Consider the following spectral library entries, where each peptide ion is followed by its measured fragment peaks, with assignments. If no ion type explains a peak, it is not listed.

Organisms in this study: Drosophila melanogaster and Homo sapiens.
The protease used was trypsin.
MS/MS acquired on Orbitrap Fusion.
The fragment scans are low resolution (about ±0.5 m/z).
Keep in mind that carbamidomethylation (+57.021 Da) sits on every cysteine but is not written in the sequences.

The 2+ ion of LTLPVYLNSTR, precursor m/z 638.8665
136.06	12	imm. Y
175.13	9	y(1)
187.07	16	a(2)
197.11	40	b(2)-H2O
215.11	20	b(2)
310.19	17	b(3)-H2O
475.34	64	y(8)^2+
477.13	9	y(4)
590.24	16	y(5)
753.30	43	y(6)
754.24	13	y(6) iso1
852.39	16	y(7)
853.39	7	y(7) iso1
932.35	6	y(8)-NH3
949.39	100	y(8)
950.40	41	y(8) iso1
1062.50	10	y(9)
Est. probability: 99%

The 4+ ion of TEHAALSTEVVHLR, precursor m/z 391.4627
116.19	19	b(2)^2+
175.19	57	y(1)
203.18	25	a(2)
213.26	38	y(3)^2+
231.13	28	b(2)
285.18	22	y(7)^3+
288.25	39	y(2)
312.30	18	b(6)^2+ or y(5)^2+
350.16	23	b(3)-H2O
368.00	68	b(3)
421.13	18	b(4)-H2O
425.23	84	y(3)
426.27	19	y(3) iso1
427.32	24	y(7)^2+
439.18	39	b(4)
492.15	21	b(5)-H2O
510.19	47	b(5)
524.29	100	y(4)
525.27	28	y(4) iso1
623.33	78	y(5) or b(6)
752.36	38	y(6)
Est. probability: 99%

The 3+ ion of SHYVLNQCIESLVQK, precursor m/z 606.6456
358.04	18	b(6)^2+
422.09	34	b(7)^2+
487.41	86	y(4)
488.45	18	y(4) iso1
501.95	16	b(8)^2+
574.44	44	y(5)
600.42	56	b(5)
601.36	18	b(5) iso1
685.47	19	y(6)-H2O
703.45	100	y(6)
704.38	25	y(6) iso1
714.36	34	b(6)
715.35	12	b(6) iso1
816.46	60	y(7)
817.42	19	y(7) iso1
842.37	23	b(7)
976.40	28	y(8)
977.39	12	y(8) iso1
Est. probability: 99%

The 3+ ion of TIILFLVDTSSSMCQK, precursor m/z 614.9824
120.14	10	imm. F
147.09	7	y(1)
187.16	100	a(2)
215.14	47	b(2)
258.14	7	y(2)-NH3
275.12	6	y(2)
328.18	25	b(3)
435.18	22	y(3)
441.23	11	b(4)
566.15	14	y(4)
570.30	17	b(5)-H2O
571.29	8	b(5)-H2O iso1
588.29	16	b(5)
653.16	24	y(5)
654.14	8	y(5) iso1
683.34	11	b(6)-H2O
701.35	9	b(6)
740.19	35	y(6)
741.18	14	y(6) iso1
827.23	28	y(7)
828.24	13	y(7) iso1
928.28	14	y(8)
929.33	7	y(8) iso1
1043.27	24	y(9)
1044.24	13	y(9) iso1
1142.39	7	y(10)
Est. probability: 99%